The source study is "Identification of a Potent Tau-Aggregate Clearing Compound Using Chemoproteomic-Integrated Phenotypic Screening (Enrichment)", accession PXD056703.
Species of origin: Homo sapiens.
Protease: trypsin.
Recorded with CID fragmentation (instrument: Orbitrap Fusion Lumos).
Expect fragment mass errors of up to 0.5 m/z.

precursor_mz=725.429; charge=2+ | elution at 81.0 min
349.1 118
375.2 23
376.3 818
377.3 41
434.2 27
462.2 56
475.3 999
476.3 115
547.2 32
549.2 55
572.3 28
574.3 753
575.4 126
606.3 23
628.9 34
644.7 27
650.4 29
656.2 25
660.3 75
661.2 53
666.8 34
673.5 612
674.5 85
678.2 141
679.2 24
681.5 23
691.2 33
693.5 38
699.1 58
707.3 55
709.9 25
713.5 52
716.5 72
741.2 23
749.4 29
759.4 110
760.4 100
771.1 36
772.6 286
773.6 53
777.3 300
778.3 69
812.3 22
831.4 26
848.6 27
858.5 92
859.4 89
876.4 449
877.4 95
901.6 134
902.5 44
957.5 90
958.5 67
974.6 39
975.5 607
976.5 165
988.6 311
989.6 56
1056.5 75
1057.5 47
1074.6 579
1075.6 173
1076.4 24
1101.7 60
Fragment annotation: 376.3 is y1 +K(+229.16), 475.3 is y2 +V, 574.3 is y3 +V, 673.5 is y4 +V, 772.6 is y5 +V, 901.6 is y6 +E, 988.6 is y7 +S, 1101.7 is y8 +I, 349.1 is b3 +YGQ, 462.2 is b4 +I, 549.2 is b5 +S, 678.2 is b6 +E, 777.3 is b7 +V, 876.4 is b8 +V, 975.5 is b9 +V, 1074.6 is b10 +V, 660.3 is b6-H2O, 759.4 is b7-H2O, 858.5 is b8-H2O, 957.5 is b9-H2O, 1056.5 is b10-H2O, 434.2 is a4, 749.4 is a7, 377.3 is y1 isotope, 476.3 is y2 isotope, 575.4 is y3 isotope, 674.5 is y4 isotope, 679.2 is b6 isotope, 773.6 is y5 isotope, 778.3 is b7 isotope, 877.4 is b8 isotope, 902.5 is y6 isotope, 976.5 is b9 isotope, 989.6 is y7 isotope, 1075.6 is b10 isotope
Putative peptide: YGQISEVVVVK(+229.16)
Chance of being right: 99%
Modifications: a TMT 6/10/11-plex tag on K11 | Molecular formula: C64[13C]4H113N14[15N]O19 | Calculated monoisotopic mass: 1448.8442 Da | Explained intensity: 87% | Measured neutral mass: 1448.843 Da